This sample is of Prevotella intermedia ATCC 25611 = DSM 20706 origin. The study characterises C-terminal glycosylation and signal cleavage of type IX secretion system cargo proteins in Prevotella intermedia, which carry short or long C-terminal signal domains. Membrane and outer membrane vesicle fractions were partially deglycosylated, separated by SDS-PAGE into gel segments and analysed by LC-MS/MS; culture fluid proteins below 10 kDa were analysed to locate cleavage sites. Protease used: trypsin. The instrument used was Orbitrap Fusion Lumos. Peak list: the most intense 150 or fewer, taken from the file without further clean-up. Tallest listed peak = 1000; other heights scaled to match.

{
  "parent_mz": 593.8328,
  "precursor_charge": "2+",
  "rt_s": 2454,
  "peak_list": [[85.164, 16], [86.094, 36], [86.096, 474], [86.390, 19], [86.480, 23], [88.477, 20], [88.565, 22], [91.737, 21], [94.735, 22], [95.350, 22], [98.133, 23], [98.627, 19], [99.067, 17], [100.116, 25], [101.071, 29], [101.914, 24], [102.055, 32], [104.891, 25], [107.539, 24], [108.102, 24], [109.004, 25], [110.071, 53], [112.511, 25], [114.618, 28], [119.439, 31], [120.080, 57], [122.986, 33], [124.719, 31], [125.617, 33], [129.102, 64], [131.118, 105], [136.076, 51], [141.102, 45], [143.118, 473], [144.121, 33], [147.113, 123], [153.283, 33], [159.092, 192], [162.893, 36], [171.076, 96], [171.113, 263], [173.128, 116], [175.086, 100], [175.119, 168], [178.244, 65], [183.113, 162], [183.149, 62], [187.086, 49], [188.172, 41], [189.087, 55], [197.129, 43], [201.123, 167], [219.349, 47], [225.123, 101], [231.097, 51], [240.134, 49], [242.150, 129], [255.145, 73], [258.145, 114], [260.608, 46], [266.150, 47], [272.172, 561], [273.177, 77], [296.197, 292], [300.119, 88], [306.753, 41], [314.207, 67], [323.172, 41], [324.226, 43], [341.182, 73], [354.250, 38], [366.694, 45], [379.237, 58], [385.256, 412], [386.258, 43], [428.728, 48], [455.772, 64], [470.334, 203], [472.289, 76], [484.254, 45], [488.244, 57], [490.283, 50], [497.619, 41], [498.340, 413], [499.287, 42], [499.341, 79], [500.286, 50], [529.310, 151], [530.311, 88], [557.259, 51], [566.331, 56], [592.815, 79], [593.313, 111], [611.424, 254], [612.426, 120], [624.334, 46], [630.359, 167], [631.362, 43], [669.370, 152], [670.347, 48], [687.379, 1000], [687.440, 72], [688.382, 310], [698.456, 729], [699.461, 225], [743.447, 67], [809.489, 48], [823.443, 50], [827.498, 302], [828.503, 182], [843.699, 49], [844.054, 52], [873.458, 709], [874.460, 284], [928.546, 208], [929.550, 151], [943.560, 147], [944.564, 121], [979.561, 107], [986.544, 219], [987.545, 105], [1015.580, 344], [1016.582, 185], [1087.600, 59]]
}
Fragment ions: {"175.119": "y1 +R", "385.256": "y3 +PL", "472.289": "y4 +S", "529.310": "y5 +G", "630.359": "y6 +T", "687.379": "y7 +G", "873.458": "y8 +W", "986.544": "y9 +L", "1087.600": "y10 +T", "201.123": "b2 +VT", "314.207": "b3 +L", "500.286": "b4 +W", "669.370": "y7-H2O", "670.347": "y7-NH3", "183.113": "b2-H2O", "296.197": "b3-H2O", "173.128": "a2", "86.096": "imm(L/I)", "159.092": "imm(W)", "386.258": "y3 isotope", "530.311": "y5 isotope", "631.362": "y6 isotope", "688.382": "y7 isotope", "874.460": "y8 isotope", "987.545": "y9 isotope"}
Suggested sequence: VTLWGTGSPLR
Reliability: high, 99%
Precursor error: +0.4 ppm
Share of listed intensity explained: 38%
Backbone bonds with an ion: 9 of 10
Source protein: GDP-L-fucose synthase (fcl, A0A2D3L4I9)
Protein positions: 251-261
Order not fixed by the main ion series: P9-L10